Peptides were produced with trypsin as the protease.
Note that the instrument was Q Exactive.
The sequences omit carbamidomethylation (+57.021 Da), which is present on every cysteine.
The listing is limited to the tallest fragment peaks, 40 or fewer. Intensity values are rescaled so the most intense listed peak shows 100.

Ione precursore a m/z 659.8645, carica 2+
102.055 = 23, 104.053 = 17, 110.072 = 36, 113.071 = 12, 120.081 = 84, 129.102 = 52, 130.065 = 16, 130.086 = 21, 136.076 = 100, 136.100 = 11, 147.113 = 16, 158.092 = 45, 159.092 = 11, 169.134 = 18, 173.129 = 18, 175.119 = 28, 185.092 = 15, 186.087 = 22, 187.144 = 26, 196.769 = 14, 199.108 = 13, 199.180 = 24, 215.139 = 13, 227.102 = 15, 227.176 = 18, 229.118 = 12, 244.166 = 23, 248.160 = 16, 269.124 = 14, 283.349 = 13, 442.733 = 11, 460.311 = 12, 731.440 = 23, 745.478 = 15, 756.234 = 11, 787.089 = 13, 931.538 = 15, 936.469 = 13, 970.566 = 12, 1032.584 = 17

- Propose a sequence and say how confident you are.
  1) NATTDALTAVLTK (prob. 99%)

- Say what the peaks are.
  m/z 129.102: y1-H2O
m/z 158.092: a2
m/z 186.087: b2
m/z 130.086: y1-NH3
m/z 1032.584: y10
m/z 147.113: y1
m/z 248.160: y2
m/z 745.478: y7
m/z 931.538: y9
m/z 269.124: b3-H2O
m/z 460.311: y4

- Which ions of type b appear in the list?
  b2.

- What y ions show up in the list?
  y1, y2, y4, y7, y9 and y10.

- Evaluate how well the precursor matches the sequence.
  The calculated m/z equals 659.8643; accordingly, the error equals +0.3 ppm.

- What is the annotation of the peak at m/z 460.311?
  What appears at m/z 460.311 is y4, namely the last 4 residues (VLTK), charge 1+.